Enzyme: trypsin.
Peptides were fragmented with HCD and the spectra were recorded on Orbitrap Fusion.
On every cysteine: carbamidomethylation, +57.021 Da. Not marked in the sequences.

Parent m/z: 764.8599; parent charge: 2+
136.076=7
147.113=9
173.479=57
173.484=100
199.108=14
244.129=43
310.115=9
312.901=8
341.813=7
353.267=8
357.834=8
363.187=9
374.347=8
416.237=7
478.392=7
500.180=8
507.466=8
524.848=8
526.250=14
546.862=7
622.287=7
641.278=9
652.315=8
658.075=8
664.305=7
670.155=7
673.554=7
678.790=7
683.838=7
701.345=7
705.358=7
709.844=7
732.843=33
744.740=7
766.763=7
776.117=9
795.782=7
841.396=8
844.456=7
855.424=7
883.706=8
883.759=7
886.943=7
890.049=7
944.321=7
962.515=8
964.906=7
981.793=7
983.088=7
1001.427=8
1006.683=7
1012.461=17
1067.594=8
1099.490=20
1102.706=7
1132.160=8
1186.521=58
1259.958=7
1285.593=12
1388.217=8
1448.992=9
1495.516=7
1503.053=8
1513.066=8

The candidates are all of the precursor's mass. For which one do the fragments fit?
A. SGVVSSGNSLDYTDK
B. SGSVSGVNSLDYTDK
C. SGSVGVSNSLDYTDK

SGVVSSGNSLDYTDK, listed as A. Matching the b and y ions to the spectrum gives 10 for A, 5 for B and 5 for C.

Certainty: 99%
Identified fragments:
y1 147.113
y3 363.187
y4 526.250
y5 641.278
y7 841.396
y9 1012.461
y10 1099.490
y11 1186.521
y12 1285.593
b3 244.129
immonium Y 136.076